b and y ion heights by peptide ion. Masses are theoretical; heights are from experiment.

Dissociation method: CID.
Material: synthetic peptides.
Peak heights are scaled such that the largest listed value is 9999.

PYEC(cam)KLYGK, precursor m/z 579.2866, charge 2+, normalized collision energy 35
204.134/1210 <y2> | 261.123/2905 <b2> | 339.649/290 <b5^2> | 367.198/2347 <y3>
390.166/1568 <b3> | 396.191/321 <b6^2> | 449.229/970 <y7^2> | 477.723/1150 <b7^2>
480.282/1930 <y4> | 506.234/1511 <b8^2> | 530.760/7426 <y8^2> | 550.197/3872 <b4>
608.377/1341 <y5> | 678.292/1566 <b5> | 768.407/4821 <y6> | 791.376/2185 <b6>
897.450/9999 <y7> | 954.439/2949 <b7> | 1011.460/1789 <b8> | 1060.513/2229 <y8>

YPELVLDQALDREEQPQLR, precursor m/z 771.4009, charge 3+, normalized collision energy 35
257.161/23 <y4^2> | 261.123/744 <b2> | 288.203/192 <y2> | 321.190/89 <y5^2>
390.166/1418 <b3> | 416.262/122 <y3> | 450.233/33 <y7^2> | 503.250/1257 <b4>
513.314/3029 <y4> | 528.283/1615 <y8^2> | 585.797/1811 <y9^2> | 602.318/2837 <b5>
641.373/2035 <y5> | 642.339/2622 <y10^2> | 707.372/2235 <b12^2> | 715.403/3401 <b6>
741.887/2788 <y12^2> | 771.894/9 <b13^2> | 799.400/9291 <y13^2> | 830.429/1021 <b7>
899.458/1096 <y7> | 900.444/1777 <b15^2> | 948.971/307 <b16^2> | 958.488/593 <b8>
962.018/8739 <y16^2> | 1013.000/529 <b17^2> | 1026.540/9999 <y17^2> | 1029.525/685 <b9>
1055.559/442 <y8> | 1142.609/790 <b10> | 1170.586/98 <y9> | 1257.636/392 <b11>
1283.670/110 <y10> | 1354.707/33 <y11> | 1413.737/290 <b12> | 1482.766/9 <y12>
1671.822/88 <b14> | 1896.934/21 <b16>

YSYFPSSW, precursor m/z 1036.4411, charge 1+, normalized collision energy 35
292.129/201 <y2> | 379.161/105 <y3> | 414.166/159 <b3> | 476.214/9999 <y4>
561.234/385 <b4> | 623.282/2489 <y5> | 658.287/262 <b5> | 745.319/471 <b6>
786.346/1142 <y6> | 832.351/2159 <b7> | 873.378/77 <y7>

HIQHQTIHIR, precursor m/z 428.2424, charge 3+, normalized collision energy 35
175.119/2344 <y1> | 190.108/47 <b3^2> | 213.135/1157 <y3^2> | 251.150/4367 <b2>
258.638/1761 <b4^2> | 269.677/457 <y4^2> | 288.203/1955 <y2> | 320.200/849 <y5^2>
322.667/9999 <b5^2> | 373.191/4851 <b6^2> | 379.209/1204 <b3> | 384.230/2534 <y6^2>
425.262/262 <y3> | 452.759/2551 <y7^2> | 498.262/4101 <b8^2> | 516.268/8837 <b4>
538.346/5615 <y4> | 554.804/1243 <b9^2> | 573.331/7665 <y9^2> | 639.394/9057 <y5>
644.326/388 <b5> | 745.374/418 <b6> | 767.452/1687 <y6> | 858.458/432 <b7>
904.511/268 <y7> | 995.517/21 <b8>

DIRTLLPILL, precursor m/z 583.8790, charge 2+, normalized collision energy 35
229.118/124 <b2> | 245.186/669 <y2> | 300.179/15 <b5^2> | 358.270/459 <y3>
385.219/116 <b3> | 405.248/146 <b7^2> | 455.323/3415 <y4> | 461.790/1360 <b8^2>
486.267/88 <b4> | 518.332/9999 <b9^2> | 526.366/115 <y9^2> | 568.407/388 <y5>
599.351/410 <b5> | 681.491/38 <y6> | 712.435/3388 <b6> | 782.539/106 <y7>
809.488/110 <b7> | 922.572/1588 <b8> | 938.640/148 <y8> | 1035.656/484 <b9>

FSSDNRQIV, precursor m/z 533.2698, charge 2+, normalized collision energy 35
231.170/448 <y2> | 235.108/938 <b2> | 258.169/76 <y4^2> | 315.190/74 <y5^2>
322.140/33 <b3> | 354.159/124 <b6^2> | 359.229/91 <y3> | 416.220/668 <y7^2>
418.188/1357 <b7^2> | 437.167/730 <b4> | 459.736/355 <y8^2> | 474.730/9999 <b8^2>
515.330/3281 <y4> | 551.210/137 <b5> | 629.373/865 <y5> | 707.311/424 <b6>
744.400/422 <y6> | 831.432/2539 <y7> | 835.369/1439 <b7> | 918.464/309 <y8>
948.453/533 <b8>

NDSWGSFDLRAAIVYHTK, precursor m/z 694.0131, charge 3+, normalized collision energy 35
230.077/1227 <b2> | 248.160/83 <y2> | 317.109/499 <b3> | 324.179/59 <y5^2>
385.219/139 <y3> | 416.240/53 <y7^2> | 503.188/269 <b4> | 529.809/493 <y9^2>
548.283/645 <y4> | 560.210/297 <b5> | 586.351/2068 <y10^2> | 625.283/413 <b11^2>
643.864/674 <y11^2> | 647.242/987 <b6> | 647.351/987 <y5> | 660.802/581 <b12^2>
717.344/1599 <b13^2> | 717.399/1599 <y12^2> | 760.435/1603 <y6> | 760.915/1603 <y13^2>
766.878/164 <b14^2> | 789.425/9999 <y14^2> | 794.310/83 <b7> | 831.472/471 <y7>
848.410/119 <b15^2> | 882.465/8095 <y15^2> | 902.509/372 <y8> | 909.337/749 <b8>
916.939/1481 <b16^2> | 925.981/8241 <y16^2> | 967.463/258 <b17^2> | 983.495/597 <y17^2>
1022.421/107 <b9> | 1058.611/43 <y9> | 1171.695/73 <y10> | 1178.522/8 <b10>
1249.560/36 <b11> | 1320.597/29 <b12> | 1433.681/6 <b13> | 1433.790/6 <y12>
1532.749/5 <b14>

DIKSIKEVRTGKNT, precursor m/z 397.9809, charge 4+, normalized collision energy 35
179.110/1 <b3^2> | 181.605/63 <y3^2> | 210.116/13 <y4^2> | 229.146/953 <b6^3>
260.640/28 <y5^2> | 272.160/40 <b7^3> | 305.183/53 <b8^3> | 338.690/119 <y6^2>
343.216/78 <b6^2> | 362.203/323 <y3> | 382.559/4223 <y10^3> | 390.900/19 <b10^3>
411.570/1207 <y11^3> | 419.225/203 <y4> | 452.746/9999 <y8^2> | 457.271/1824 <b8^2>
491.963/2771 <y13^3> | 516.793/2435 <y9^2> | 520.273/214 <y5> | 535.322/189 <b9^2>
557.329/1191 <b5> | 573.336/616 <y10^2> | 585.846/284 <b10^2> | 614.356/200 <b11^2>
616.852/1417 <y11^2> | 676.374/46 <y6> | 678.404/1299 <b12^2> | 680.899/253 <y12^2>
685.424/232 <b6> | 735.425/3 <b13^2> | 737.441/4 <y13^2> | 775.442/66 <y7>
814.467/152 <b7> | 904.485/67 <y8> | 913.535/23 <b8> | 1032.580/5 <y9>
1069.636/1 <b9>

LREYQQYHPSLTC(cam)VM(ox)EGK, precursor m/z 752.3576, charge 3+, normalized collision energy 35
240.610/89 <y4^2> | 270.192/371 <b2> | 281.653/18 <b4^2> | 290.144/36 <y5^2>
333.177/507 <y3> | 345.682/168 <b5^2> | 370.159/92 <y6^2> | 399.235/341 <b3>
409.711/287 <b6^2> | 420.683/379 <y7^2> | 480.212/807 <y4> | 491.243/582 <b7^2>
559.773/8808 <b8^2> | 562.298/357 <b4> | 569.268/4487 <y10^2> | 579.281/834 <y5>
608.299/507 <b9^2> | 637.797/679 <y11^2> | 651.815/1258 <b10^2> | 690.357/1614 <b5>
708.357/1899 <b11^2> | 719.329/960 <y12^2> | 739.311/732 <y6> | 758.881/605 <b12^2>
783.358/171 <y13^2> | 818.416/2298 <b6> | 838.896/983 <b13^2> | 840.359/2480 <y7>
888.430/2065 <b14^2> | 928.919/307 <y15^2> | 953.443/2156 <y8> | 961.948/2374 <b15^2>
981.479/7211 <b7> | 1040.475/1161 <y9> | 1071.491/359 <y17^2> | 1118.538/6406 <b8>
1137.528/9999 <y10> | 1215.591/27 <b9> | 1274.587/164 <y11> | 1302.623/71 <b10>
1415.707/82 <b11>

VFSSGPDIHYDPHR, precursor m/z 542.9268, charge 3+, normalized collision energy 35
175.119/84 <y1> | 205.119/44 <y3^2> | 247.144/1744 <b2> | 262.632/30 <y4^2>
312.178/97 <y2> | 334.176/268 <b3> | 344.164/82 <y5^2> | 409.231/935 <y3>
412.694/182 <y6^2> | 421.208/97 <b4> | 469.236/3576 <y7^2> | 478.230/305 <b5>
524.258/560 <y4> | 552.261/37 <b10^2> | 575.275/592 <y9^2> | 575.282/592 <b6>
603.786/896 <y10^2> | 609.775/298 <b11^2> | 647.302/1074 <y11^2> | 658.301/76 <b12^2>
687.321/229 <y5> | 690.309/294 <b7> | 690.818/9999 <y12^2> | 726.831/128 <b13^2>
764.352/1094 <y13^2> | 803.393/27 <b8> | 824.380/186 <y6> | 937.464/85 <y7>
940.452/16 <b9> | 1052.491/1 <y8> | 1103.516/2 <b10> | 1206.565/10 <y10>
1315.595/2 <b12>

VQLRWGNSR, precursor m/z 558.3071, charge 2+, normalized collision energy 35
175.119/1191 <y1> | 217.111/107 <y4^2> | 228.134/4343 <b2> | 249.163/93 <b4^2>
262.151/870 <y2> | 310.151/88 <y5^2> | 341.218/1116 <b3> | 342.203/452 <b5^2>
370.714/189 <b6^2> | 376.194/496 <y3> | 388.202/619 <y6^2> | 433.215/3838 <y4>
444.744/1808 <y7^2> | 471.251/629 <b8^2> | 497.319/4563 <b4> | 508.773/1374 <y8^2>
619.295/9999 <y5> | 683.399/1063 <b5> | 740.420/1129 <b6> | 775.396/251 <y6>
854.463/3015 <b7> | 888.480/410 <y7> | 941.495/2627 <b8> | 1016.538/19 <y8>

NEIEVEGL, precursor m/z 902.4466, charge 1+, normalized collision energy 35
318.166/145 <y3> | 357.177/2074 <b3> | 417.234/432 <y4> | 486.219/4040 <b4>
546.277/1099 <y5> | 585.288/6918 <b5> | 659.361/1183 <y6> | 714.330/9999 <b6>
771.352/4541 <b7> | 788.404/241 <y7>

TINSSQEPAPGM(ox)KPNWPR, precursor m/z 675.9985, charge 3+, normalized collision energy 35
215.139/1406 <b2> | 272.172/375 <y2> | 329.182/743 <b3> | 335.177/90 <y5^2>
399.224/510 <y6^2> | 416.214/535 <b4> | 458.251/243 <y3> | 472.742/347 <y7^2>
501.253/466 <y8^2> | 503.246/434 <b5> | 549.779/3820 <y9^2> | 585.298/932 <y10^2>
631.305/1235 <b6> | 633.824/9999 <y11^2> | 669.347/310 <y5> | 727.851/261 <b14^2>
760.347/1274 <b7> | 762.375/4511 <y13^2> | 784.872/153 <b15^2> | 857.400/498 <b8>
877.912/320 <b16^2> | 928.437/851 <b9> | 944.477/151 <y7> | 1025.490/25 <b10>
1082.511/24 <b11> | 1098.551/96 <y9> | 1229.547/53 <b12> | 1266.641/41 <y11>
1357.642/11 <b13> | 1454.694/39 <b14>

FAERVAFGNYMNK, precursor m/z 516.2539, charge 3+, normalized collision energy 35
147.113/38 <y1> | 196.602/3 <y3^2> | 219.113/969 <b2> | 252.632/85 <b4^2>
261.156/377 <y2> | 278.133/143 <y4^2> | 302.166/236 <b5^2> | 335.155/220 <y5^2>
337.685/1682 <b6^2> | 348.155/59 <b3> | 363.666/356 <y6^2> | 392.196/1069 <y3>
411.219/1577 <b7^2> | 437.200/2822 <y7^2> | 439.730/506 <b8^2> | 472.718/350 <y8^2>
496.751/912 <b9^2> | 504.257/587 <b4> | 522.253/5 <y9^2> | 555.260/944 <y4>
578.283/529 <b10^2> | 600.303/598 <y10^2> | 603.325/558 <b5> | 643.803/737 <b11^2>
664.824/9999 <y11^2> | 669.302/1167 <y5> | 674.362/2361 <b6> | 700.343/4633 <y12^2>
700.824/4633 <b12^2> | 726.324/2697 <y6> | 821.430/777 <b7> | 873.392/1798 <y7>
878.452/292 <b8> | 944.429/220 <y8> | 992.495/167 <b9> | 1043.498/38 <y9>
1155.558/94 <b10> | 1286.599/3 <b11>